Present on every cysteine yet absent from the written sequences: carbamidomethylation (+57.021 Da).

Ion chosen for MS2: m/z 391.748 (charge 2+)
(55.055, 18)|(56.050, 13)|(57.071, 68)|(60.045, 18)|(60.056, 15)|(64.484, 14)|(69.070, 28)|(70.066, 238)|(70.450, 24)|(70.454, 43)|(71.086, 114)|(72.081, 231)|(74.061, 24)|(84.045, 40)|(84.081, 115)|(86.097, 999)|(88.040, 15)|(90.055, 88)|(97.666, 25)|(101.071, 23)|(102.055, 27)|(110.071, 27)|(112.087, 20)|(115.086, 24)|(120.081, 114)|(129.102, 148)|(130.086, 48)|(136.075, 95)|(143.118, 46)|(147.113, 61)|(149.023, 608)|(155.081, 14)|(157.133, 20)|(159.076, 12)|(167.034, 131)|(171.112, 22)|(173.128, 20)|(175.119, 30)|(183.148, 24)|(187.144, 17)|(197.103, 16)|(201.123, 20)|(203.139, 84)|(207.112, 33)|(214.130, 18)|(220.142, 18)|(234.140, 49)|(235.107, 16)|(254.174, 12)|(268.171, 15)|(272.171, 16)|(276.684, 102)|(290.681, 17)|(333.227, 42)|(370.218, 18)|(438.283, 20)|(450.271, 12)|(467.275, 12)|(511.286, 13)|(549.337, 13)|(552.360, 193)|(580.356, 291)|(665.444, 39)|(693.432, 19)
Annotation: 90.055 is y1; 203.139 is y2; 214.130 is b2; 370.218 is b4; 467.275 is b5; 234.140 is b5^2; 580.356 is b6; 290.681 is b6^2; 693.432 is b7; 197.103 is b2-NH3; 552.360 is a6; 665.444 is a7; 155.081 is int(GP); 70.066 is imm P; 72.081 is imm V; 86.097 is imm L/I; 112.087 is imm R-NH3
Putative IDs:
- GRVGPLLA (0.95)
Mods: none | Molecular formula: C35H63N11O9 | Calculated mass: 781.4810 Da | Share of listed intensity explained: 49% | Observed mass: 781.481 Da | Cleavage: one end was not made by the enzyme | Residues the ladder does not order: G1-R2, V3-G4

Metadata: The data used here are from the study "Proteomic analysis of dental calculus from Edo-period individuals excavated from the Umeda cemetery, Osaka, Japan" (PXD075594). Palaeoproteomic analysis of dental calculus from premodern commoners buried in an urban cemetery, used to identify dietary proteins and assess the accessibility of food items. Calculus from each individual was extracted separately, and EDTA and pellet fractions were analysed by LC-MS/MS alongside bone collagen stable isotope analysis. Sample conditions: organism: Homo sapiens; material: dental calculus (archaeological). The digestion used trypsin. Instrument: Q Exactive Plus, HCD.